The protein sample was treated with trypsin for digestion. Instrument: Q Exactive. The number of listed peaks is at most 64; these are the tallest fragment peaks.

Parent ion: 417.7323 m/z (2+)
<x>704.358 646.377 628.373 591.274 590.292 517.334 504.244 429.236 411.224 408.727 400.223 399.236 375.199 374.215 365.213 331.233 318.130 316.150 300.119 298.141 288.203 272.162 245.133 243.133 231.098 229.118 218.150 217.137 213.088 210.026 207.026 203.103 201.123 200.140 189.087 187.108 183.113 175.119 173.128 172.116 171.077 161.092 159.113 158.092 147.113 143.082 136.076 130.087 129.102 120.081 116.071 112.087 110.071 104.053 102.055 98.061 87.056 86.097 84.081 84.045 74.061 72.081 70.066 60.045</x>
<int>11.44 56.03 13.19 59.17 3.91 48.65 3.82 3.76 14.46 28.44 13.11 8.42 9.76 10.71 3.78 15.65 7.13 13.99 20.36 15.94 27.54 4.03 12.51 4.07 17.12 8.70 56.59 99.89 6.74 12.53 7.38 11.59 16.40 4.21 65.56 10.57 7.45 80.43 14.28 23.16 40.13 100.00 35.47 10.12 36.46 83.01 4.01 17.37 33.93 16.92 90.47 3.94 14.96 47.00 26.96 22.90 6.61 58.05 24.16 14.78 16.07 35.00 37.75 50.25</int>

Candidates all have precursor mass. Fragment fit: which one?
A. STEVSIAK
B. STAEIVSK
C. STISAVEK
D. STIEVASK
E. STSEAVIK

Answer: A
b and y ions matched in the spectrum: 8 for A, 4 for B, 4 for C, 4 for D and 4 for E.

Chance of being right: 0.99
Fragment annotation:
a2 161.092
b2 189.087
imm L/I 86.097
y2 218.150
y6 646.377
a1 60.045
y5 517.334
b2-H2O 171.077
y1 147.113
VS-CO internal 159.113
imm V 72.081
y1-H2O 129.102
p-H2O^2 408.727
imm E 102.055
imm K-NH3 84.081
b3-H2O 300.119
y1-NH3 130.087
TE internal 231.098
y2-NH3 201.123
imm T 74.061
EVS-H2O internal 298.141
y3 331.233
imm E-H2O 84.045
EVS internal 316.150
TE-CO internal 203.103
y7^2 374.215
VS internal 187.108
EV internal 229.118
b3 318.130
TE-H2O internal 213.088
y2-H2O 200.140
SIA internal 272.162
y7-H2O^2 365.213
EVSI internal 429.236
Probable second peptide in the scan: MLSEAER, 2+, precursor 418.20. Ions: y1 175.119, b2 245.133, y3 375.199, y4 504.244, y5 591.274, y6 704.358